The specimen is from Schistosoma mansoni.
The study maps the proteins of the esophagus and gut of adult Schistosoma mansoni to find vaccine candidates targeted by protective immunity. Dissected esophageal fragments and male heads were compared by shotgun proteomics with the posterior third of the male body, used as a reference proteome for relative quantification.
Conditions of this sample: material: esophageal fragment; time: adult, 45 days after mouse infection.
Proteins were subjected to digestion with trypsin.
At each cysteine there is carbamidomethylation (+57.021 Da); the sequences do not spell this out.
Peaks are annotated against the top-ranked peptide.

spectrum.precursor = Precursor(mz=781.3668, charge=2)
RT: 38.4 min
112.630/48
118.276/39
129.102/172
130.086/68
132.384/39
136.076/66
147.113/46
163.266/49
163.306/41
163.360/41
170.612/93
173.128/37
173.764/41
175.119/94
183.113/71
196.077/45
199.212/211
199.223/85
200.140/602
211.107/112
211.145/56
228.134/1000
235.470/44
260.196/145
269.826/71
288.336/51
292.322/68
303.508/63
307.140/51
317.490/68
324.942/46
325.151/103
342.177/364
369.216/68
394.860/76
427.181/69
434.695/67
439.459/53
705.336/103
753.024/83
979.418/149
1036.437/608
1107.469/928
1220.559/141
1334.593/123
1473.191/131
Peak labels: y1 (147.113), y2 (260.196), y6 (705.336), y8 (979.418), y9 (1036.437), y10 (1107.469), y11 (1220.559), y12 (1334.593), b2 (228.134), b3 (342.177), y1-H2O (129.102), y1-NH3 (130.086), b2-NH3 (211.107), b3-NH3 (325.151), a2 (200.140)
Suggested sequence: NLNLAGNCSNDELK - 99%
PTMs: only the fixed ones; Chemical formula: C62H104N20O25S; Calculated mass: 1560.7202 Da; Precursor error: -0.8 ppm; Bonds covered: 8 of 13; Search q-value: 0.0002; Source protein: Cell polarity protein (A0A3Q0KRM4); Order not fixed by the main ion series: N1-L2, N7-C8, S9-E12